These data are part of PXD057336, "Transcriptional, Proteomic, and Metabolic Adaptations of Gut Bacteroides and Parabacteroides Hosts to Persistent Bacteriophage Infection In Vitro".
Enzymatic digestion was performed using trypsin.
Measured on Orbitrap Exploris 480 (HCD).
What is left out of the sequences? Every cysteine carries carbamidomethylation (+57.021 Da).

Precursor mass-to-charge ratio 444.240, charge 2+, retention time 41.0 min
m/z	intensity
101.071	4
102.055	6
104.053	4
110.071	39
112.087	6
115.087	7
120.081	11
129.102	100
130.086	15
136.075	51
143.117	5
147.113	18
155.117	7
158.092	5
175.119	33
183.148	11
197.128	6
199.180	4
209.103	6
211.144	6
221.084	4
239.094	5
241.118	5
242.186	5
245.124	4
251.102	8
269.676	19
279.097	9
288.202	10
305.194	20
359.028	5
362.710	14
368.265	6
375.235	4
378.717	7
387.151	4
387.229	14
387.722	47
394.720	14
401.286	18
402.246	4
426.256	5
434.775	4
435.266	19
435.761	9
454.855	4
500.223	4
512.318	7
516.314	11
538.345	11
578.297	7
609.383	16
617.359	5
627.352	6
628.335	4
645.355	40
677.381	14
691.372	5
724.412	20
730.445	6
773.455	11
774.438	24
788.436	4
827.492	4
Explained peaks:
  175.12 y1 +R
  288.20 y2 +I
  401.29 y3 +I
  538.35 y4 +H
  269.68 y4++
  609.38 y5 +A
  305.19 y5++
  724.41 y6 +D
  362.71 y6++
  279.10 b2 +YD
  158.09 y1-NH3
  251.10 a2
  110.07 immonium H
  112.09 immonium R-NH3
  136.08 immonium Y
Suggested sequence: YDAHIIR
Certainty: almost certain, 99%
Not ruled out: none
PTMs: none
Chemical formula: C40H62N12O11
Monoisotopic mass: 886.4661 Da
Intensity explained: 34%
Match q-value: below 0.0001
Probable second peptide in the scan: RIIEISR/2 at m/z 443.78, with y3 375.24, b4 512.32, y5 617.36, y6 730.45